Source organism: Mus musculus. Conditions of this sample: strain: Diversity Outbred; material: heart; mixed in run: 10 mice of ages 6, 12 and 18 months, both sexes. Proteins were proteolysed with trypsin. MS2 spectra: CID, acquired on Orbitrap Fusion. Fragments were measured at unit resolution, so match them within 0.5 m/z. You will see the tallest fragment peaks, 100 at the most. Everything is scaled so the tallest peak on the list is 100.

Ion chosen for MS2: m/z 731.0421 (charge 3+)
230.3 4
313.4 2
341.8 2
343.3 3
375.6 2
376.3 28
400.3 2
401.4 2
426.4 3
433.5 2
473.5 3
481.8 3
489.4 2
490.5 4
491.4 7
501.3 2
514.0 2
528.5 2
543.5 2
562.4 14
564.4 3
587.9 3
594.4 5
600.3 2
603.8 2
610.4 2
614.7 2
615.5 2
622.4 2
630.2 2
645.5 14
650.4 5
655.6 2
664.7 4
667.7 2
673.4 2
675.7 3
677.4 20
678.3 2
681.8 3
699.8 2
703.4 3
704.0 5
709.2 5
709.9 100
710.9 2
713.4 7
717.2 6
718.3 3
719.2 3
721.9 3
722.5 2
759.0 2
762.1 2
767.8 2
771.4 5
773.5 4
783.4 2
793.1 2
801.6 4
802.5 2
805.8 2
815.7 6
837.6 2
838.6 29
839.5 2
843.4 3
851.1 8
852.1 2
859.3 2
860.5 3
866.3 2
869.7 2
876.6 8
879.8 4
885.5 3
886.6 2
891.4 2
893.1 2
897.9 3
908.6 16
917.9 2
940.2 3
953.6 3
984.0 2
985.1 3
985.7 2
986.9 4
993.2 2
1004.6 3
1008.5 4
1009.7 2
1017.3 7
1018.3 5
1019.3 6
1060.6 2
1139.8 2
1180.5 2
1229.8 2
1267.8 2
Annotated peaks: none
Interpretation: no reliable match
Observed mass: 2190.104 Da